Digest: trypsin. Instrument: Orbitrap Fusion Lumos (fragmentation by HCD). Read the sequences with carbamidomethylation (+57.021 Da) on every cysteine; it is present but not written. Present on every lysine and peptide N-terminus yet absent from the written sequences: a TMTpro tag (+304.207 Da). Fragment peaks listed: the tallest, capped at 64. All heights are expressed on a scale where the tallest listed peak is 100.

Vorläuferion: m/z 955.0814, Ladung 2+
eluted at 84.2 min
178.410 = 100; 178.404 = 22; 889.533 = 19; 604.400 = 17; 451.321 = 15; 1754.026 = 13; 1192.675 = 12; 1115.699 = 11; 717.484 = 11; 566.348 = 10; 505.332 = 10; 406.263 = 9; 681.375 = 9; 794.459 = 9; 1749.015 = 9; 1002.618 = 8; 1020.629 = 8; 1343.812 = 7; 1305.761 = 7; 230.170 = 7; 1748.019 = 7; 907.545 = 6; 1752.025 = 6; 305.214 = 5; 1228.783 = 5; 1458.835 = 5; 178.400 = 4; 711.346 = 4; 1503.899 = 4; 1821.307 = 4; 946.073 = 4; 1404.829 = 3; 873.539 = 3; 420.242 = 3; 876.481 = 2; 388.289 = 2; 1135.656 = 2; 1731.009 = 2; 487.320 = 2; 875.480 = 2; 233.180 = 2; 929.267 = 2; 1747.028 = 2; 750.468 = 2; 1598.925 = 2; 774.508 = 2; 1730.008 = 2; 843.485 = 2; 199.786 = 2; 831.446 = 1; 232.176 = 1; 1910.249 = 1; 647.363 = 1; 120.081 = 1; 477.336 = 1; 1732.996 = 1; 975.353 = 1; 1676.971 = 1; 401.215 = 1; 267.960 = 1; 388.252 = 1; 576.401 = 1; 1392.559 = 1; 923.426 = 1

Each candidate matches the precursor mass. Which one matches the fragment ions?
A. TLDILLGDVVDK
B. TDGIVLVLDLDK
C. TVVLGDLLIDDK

Candidate C.

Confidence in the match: 0.99
Fragment ions: y(1) +K 451.32; y(2) +D 566.35; y(3) +D 681.38; y(4) +I 794.46; y(5) +L 907.55; y(6) +L 1020.63; y(7) +D 1135.66; y(8) +G 1192.68; y(9) +L 1305.76; y(10) +V 1404.83; y(11) +V 1503.90; b(1) +T 406.26; b(2) +V 505.33; b(3) +V 604.40; b(4) +L 717.48; b(5) +G 774.51; b(6) +D 889.53; b(7) +L 1002.62; b(8) +L 1115.70; b(9) +I 1228.78; b(10) +D 1343.81; b(11) +D 1458.84; b(2)-18 487.32; a(2) 477.34; a(3) 576.40; parent-18^2+ 946.07; cleaved tag 305.21